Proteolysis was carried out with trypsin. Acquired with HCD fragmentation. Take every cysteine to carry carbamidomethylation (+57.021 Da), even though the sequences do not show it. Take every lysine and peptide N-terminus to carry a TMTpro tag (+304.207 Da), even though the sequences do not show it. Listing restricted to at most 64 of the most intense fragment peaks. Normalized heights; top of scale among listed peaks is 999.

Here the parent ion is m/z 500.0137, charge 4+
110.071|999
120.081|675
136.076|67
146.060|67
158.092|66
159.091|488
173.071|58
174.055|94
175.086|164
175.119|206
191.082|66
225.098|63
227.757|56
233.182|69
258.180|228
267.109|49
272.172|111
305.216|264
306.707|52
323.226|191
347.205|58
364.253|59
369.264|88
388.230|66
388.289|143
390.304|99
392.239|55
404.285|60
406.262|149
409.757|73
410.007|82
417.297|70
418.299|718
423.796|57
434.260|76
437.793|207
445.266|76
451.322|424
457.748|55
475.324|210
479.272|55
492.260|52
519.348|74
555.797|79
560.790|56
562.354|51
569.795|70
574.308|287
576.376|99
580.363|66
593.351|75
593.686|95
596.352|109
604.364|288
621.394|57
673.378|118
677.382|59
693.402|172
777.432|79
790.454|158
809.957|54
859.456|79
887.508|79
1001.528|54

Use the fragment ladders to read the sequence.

At charge 4+, a precursor m/z of 500.0137 gives a neutral mass of 1996.026 Da.

Series: y; read from: C-terminus; start: water plus a proton (19.018):
y1 175.119: +156.101 = R
y3 388.230: +213.111 = tentatively G + R, or N + V, order unknown
y4 574.308: +186.078 = W
y5 673.378: +99.070 = V
y6 859.456: +186.078 = W
Last y ion to MH+: 1137.58 = an unread stretch

b ladder as read from the N-terminus, with a proton (1.007) as the base:
b1 406.262: +405.255 = T with the terminal +304.21
b2 519.348: +113.086 = L/I
b4 777.432: +258.084 = possibly E + E
b6 1001.528: +224.096 = tentatively H + S, order unknown

Joining the ladders at b 1001.528 and y 859.456: 137.06 = H

That gives TL{258.084}{224.096}HWVW{213.111}R; these steps do not settle the rest. L = Leu or Ile.

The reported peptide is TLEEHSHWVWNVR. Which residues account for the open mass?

EE accounts for the 258.084 gap (calc. 258.085).
HS accounts for the 224.096 gap (calc. 224.091).
NV accounts for the 213.111 gap (calc. 213.111).
The whole peptide comes to 1996.024 Da, against 1996.026 measured.

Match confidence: 0.99
Fragment ions:
- imm. H, 110.07
- imm. W, 159.09
- y(4)+, 574.31
- whole tag, 305.22
- y(1)+, 175.12
- b(1)+, 406.26
- y(5)+, 673.38
- b(4)+, 777.43
- y(6)+, 859.46
- b(2)+, 519.35
- b(7)++, 569.80
- y(1)-NH3+, 158.09
- y(3)+, 388.23
- b(7)-H2O++, 560.79
- b(5)++, 457.75
- b(6)+, 1001.53
- b(6)-H2O++, 492.26